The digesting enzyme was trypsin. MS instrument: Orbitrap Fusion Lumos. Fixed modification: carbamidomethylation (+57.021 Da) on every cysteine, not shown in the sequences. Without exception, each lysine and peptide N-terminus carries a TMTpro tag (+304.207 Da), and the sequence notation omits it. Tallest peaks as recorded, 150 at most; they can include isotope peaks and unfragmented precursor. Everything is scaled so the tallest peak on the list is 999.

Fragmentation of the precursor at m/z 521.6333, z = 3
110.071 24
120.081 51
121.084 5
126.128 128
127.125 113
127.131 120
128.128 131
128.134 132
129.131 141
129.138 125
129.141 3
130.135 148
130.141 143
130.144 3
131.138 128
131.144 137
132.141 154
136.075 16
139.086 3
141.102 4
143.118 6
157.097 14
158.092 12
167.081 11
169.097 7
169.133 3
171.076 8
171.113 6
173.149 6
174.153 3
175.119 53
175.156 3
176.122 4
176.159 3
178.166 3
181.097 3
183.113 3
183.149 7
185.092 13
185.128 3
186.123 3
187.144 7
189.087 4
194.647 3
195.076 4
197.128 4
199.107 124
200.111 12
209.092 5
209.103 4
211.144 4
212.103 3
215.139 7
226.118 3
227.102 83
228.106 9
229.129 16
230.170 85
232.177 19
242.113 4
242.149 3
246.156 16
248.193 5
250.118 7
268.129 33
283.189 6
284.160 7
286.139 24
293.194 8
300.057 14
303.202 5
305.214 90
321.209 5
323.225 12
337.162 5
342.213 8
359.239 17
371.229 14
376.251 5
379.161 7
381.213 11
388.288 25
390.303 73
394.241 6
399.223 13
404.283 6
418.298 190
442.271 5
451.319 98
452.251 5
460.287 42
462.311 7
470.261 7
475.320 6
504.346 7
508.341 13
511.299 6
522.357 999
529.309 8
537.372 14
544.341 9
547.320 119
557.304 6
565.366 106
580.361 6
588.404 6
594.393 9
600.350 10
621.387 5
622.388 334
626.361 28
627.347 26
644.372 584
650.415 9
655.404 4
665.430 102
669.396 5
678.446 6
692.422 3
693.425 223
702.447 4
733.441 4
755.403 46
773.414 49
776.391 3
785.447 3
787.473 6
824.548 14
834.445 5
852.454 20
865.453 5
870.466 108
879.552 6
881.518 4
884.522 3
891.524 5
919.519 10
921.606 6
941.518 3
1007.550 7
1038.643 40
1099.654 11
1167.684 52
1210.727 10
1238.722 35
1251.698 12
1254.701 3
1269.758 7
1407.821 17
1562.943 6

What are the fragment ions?
175.119 (y1), 246.156 (y2), 359.239 (y3), 460.287 (y4), 547.320 (y5), 644.372 (y6), 773.414 (y7), 870.466 (y8), 418.298 (b1), 565.366 (b2), 622.388 (b3), 693.425 (b4), 919.519 (b6), 158.092 (y1-NH3), 229.129 (y2-NH3), 342.213 (y3-NH3), 529.309 (y5-H2O), 626.361 (y6-H2O), 627.347 (y6-NH3), 755.403 (y7-H2O), 852.454 (y8-H2O), 390.303 (a1), 537.372 (a2), 594.393 (a3), 665.430 (a4), 891.524 (a6), 141.102 (int(AP-CO)), 157.097 (int(PS-CO)), 167.081 (int(PS-H2O)), 169.097 (int(AP)), 171.076 (int(ST-H2O)), 185.092 (int(PS)), 185.128 (int(IA)), 187.144 (int(TI-CO)), 189.087 (int(ST)), 197.128 (int(TI-H2O)), 199.107 (int(PE-CO)), 209.092 (int(PE-H2O)), 215.139 (int(TI)), 226.118 (int(GAP)), 227.102 (int(PE)), 268.129 (int(PST-H2O)), 286.139 (int(PST)), 399.223 (int(PSTI)), 470.261 (int(PSTIA)), 120.081 (Imm-F), 305.214 (whole tag), 126.128 (reporter), 127.125 (reporter), 127.131 (reporter), 128.128 (reporter), 128.134 (reporter), 129.131 (reporter), 129.138 (reporter), 129.141 (reporter), 130.135 (reporter), 130.141 (reporter), 130.144 (reporter), 131.138 (reporter), 131.144 (reporter), 132.141 (reporter), 121.084 (Imm-F 13C), 176.122 (y1 13C), 200.111 (int(PE-CO) 13C), 228.106 (int(PE) 13C)

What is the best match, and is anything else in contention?
LFGAPEPSTIAR (prob. 99%)

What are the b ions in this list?
b1, b2, b3, b4 and b6.